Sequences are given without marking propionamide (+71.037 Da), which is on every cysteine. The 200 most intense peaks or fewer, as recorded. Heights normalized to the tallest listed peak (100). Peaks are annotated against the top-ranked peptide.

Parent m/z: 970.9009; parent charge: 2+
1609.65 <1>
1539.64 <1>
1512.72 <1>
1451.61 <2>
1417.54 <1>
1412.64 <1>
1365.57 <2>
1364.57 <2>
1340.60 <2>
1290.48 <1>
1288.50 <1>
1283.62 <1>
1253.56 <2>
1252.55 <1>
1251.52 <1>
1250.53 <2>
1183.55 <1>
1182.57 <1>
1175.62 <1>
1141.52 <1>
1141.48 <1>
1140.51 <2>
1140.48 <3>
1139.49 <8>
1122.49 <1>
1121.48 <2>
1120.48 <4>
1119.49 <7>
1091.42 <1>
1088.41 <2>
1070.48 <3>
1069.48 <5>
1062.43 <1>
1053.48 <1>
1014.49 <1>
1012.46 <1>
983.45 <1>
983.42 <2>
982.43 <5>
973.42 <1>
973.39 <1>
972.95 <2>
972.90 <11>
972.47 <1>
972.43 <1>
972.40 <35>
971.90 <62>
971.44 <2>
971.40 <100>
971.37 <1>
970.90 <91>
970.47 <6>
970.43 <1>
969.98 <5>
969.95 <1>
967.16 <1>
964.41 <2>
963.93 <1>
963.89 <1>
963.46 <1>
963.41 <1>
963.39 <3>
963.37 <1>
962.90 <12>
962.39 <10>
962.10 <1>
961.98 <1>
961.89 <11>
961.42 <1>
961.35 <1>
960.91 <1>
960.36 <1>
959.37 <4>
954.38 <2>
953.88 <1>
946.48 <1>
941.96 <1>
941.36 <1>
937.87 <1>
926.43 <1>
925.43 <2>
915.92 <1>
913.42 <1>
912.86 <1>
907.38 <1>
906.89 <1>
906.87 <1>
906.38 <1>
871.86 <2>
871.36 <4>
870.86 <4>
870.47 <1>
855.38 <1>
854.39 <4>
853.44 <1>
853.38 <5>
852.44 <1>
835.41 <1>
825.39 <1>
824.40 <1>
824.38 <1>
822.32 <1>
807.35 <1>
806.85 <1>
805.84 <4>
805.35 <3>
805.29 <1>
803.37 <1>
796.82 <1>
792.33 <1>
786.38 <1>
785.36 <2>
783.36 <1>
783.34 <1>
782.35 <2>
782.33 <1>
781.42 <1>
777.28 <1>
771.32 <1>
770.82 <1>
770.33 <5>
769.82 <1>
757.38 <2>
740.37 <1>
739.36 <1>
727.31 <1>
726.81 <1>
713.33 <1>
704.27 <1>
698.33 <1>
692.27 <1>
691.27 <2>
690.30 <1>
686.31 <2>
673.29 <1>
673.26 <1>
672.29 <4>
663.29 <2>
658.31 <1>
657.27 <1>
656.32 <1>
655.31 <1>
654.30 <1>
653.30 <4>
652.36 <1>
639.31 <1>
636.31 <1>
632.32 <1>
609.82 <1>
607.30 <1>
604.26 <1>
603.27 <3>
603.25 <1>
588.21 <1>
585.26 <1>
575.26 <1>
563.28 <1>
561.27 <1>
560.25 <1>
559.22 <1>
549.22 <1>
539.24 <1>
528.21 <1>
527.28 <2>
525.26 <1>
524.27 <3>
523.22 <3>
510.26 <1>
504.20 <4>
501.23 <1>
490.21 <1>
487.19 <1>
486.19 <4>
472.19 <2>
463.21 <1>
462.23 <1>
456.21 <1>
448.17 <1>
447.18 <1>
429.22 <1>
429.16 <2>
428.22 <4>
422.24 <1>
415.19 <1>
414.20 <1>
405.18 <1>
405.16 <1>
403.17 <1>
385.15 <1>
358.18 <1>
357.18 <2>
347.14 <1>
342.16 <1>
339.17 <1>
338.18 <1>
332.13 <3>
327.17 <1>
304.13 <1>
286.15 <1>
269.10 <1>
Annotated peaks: y2 +YR = 338.18, y3 +W = 524.27, y4 +E = 653.30, y5 +E = 782.35, y6 +A = 853.38, y7 +E = 982.43, y8 +H = 1119.49, y8++ = 560.25, y9 +M = 1250.53, y10 +N = 1364.57, y11 +S = 1451.61, y12++ +S = 769.82, y13 +A = 1609.65, y13++ = 805.35, y14++ +M = 870.86, y15++ +A = 906.38, b3 +EAM = 332.13, b4 +A = 403.17, b5 +S = 490.21, b7 +SN = 691.27, b8 +M = 822.32, b9 +H = 959.37, b10 +E = 1088.41, b12 +AE = 1288.50, b13 +E = 1417.54, y7-H2O = 964.41, y13-NH3++ = 796.82, b4-H2O = 385.15, b5-H2O = 472.19, b6-H2O = 559.22, b7-H2O = 673.26, b8-NH3 = 805.29, b9-H2O = 941.36, a3 = 304.13, precursor-H2O++ = 961.89, precursor++ = 970.90, y4 M+1 = 654.30, b7 M+1 = 692.27, y5 M+1 = 783.36, y13++ M+1 = 805.84, y6 M+1 = 854.39, y14++ M+1 = 871.36, y14++ M+2 = 871.86, y15++ M+1 = 906.89, y15++ M+2 = 907.38, precursor-H2O++ M+1 = 962.39, precursor-H2O++ M+2 = 962.90, precursor-H2O++ M+3 = 963.41, precursor++ M+1 = 971.40, precursor++ M+2 = 971.90, precursor++ M+3 = 972.40, y8 M+1 = 1120.48, y8 M+2 = 1121.48, y8 M+3 = 1122.49, y10 M+1 = 1365.57
Candidate: EAMASSNMHEAEEWYR - 99%
Mods: none
Molecular formula: C81H117N23O29S2
Monoisotopic mass: 1939.7829 Da
Mass error: +2.2 ppm
Explained intensity: 68%
Species: Homo sapiens
Observed mass: 1939.787 Da
Peptide ends: one end was not made by the enzyme
Residues whose order the peaks leave open: Y15-R16

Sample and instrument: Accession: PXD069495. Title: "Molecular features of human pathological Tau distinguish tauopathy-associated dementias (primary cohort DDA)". Origin (species): Homo sapiens. Recorded for this sample: material: cerebral cortex; clinical group: Alzheimer disease; extract: sarkosyl-insoluble fraction. Proteins were cut into peptides with trypsin. Acquired on timsTOF Pro.